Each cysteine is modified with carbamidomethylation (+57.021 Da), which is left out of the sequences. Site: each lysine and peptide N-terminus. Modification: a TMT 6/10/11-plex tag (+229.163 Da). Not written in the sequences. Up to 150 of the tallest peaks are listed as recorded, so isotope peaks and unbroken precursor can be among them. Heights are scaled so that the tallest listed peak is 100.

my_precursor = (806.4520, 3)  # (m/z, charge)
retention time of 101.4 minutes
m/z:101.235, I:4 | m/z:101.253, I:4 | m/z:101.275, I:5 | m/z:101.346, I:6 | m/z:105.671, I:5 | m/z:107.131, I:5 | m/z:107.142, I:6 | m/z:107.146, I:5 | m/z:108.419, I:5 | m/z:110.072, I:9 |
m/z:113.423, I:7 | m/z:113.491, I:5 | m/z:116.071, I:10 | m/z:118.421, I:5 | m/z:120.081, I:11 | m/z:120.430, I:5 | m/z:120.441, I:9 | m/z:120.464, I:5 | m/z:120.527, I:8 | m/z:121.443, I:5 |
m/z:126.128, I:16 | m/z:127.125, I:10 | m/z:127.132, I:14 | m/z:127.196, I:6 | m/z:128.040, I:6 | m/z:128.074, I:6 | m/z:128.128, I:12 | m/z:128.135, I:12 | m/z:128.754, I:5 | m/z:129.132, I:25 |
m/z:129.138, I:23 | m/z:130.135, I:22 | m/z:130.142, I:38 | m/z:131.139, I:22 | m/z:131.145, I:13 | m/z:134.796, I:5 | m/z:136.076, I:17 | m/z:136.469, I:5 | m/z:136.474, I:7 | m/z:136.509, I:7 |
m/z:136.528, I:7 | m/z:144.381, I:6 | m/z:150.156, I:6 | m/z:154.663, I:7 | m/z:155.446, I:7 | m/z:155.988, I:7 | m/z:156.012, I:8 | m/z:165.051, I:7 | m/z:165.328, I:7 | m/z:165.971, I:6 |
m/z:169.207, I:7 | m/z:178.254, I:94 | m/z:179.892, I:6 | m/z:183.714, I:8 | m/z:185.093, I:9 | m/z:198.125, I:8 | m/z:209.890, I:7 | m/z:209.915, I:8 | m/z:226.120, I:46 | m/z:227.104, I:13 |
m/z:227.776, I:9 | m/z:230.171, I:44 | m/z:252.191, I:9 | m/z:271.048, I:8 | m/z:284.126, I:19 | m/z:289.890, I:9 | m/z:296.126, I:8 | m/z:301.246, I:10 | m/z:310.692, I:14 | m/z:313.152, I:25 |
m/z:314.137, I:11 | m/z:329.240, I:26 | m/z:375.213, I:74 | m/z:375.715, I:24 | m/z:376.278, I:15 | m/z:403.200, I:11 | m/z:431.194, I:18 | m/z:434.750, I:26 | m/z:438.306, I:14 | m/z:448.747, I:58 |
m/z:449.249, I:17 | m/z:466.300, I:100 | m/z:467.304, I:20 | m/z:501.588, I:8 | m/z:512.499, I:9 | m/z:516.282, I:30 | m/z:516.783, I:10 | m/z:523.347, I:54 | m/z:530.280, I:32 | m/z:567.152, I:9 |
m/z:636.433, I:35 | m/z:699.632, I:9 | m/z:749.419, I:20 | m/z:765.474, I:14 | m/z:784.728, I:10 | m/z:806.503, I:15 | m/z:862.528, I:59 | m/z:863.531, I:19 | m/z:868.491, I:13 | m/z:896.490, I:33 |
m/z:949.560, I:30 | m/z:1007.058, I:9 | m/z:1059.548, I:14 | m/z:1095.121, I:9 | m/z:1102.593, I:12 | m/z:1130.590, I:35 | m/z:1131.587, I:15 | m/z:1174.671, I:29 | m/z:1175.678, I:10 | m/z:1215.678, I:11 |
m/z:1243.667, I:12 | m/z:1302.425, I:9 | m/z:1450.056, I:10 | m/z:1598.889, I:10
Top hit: VHPGEFYALPQSPQ[Deamidated]IFK
Posterior probability: 0.99
Mods: deamidation on Q14; Error: +6.0 ppm; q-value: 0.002; Source protein: Aspartate--tRNA(Asp/Asn) ligase (aspS, B8FQR6); Location: 187-203; Species: Desulfitobacterium hafniense; Precursor neutral mass: 2416.334 Da
Fragment ions: immonium H 110.072, immonium F 120.081, reporter ion 126.128, reporter ion 127.125, reporter ion 127.132, reporter ion 128.128, reporter ion 128.135, reporter ion 129.132, reporter ion 129.138, reporter ion 130.135, reporter ion 130.142, reporter ion 131.139, reporter ion 131.145, immonium Y 136.076, int(SP) 185.093, int(PQ-CO) 198.125, int(PQ) 226.120, int(PQ[Deamidated]) 227.104, intact tag 230.171, int(PGE) 284.126, int(SPQ[Deamidated]-H2O) 296.126, a1 301.246, b4²⁺ 310.692, int(PQS) 313.152, int(SPQ[Deamidated]) 314.137, b1 329.240, b5²⁺ 375.213, b5²⁺ M+1 375.715, y1 376.278, int(PGEF) 431.194, a2 438.306, b6²⁺ 448.747, b6²⁺ M+1 449.249, b2 466.300, b2 M+1 467.304, y2 523.347, b7²⁺ 530.280, y3 636.433, b5 749.419, y4 765.474, y5 862.528, y5 M+1 863.531, a6 868.491, b6 896.490, y6 949.560, b7 1059.548, a8 1102.593, b8 1130.590, b8 M+1 1131.587, y8 1174.671, y8 M+1 1175.678, a9 1215.678, b9 1243.667

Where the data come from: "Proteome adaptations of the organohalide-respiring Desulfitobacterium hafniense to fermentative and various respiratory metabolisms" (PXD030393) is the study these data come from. Organism(s): Desulfitobacterium hafniense DCB-2. Sample conditions: strain: DCB-2; material: cells; extract: OFF-Gel peptide fraction; fraction: 05. Peptides were generated by digestion with trypsin. Fragmentation: HCD; instrument: Orbitrap Fusion Lumos.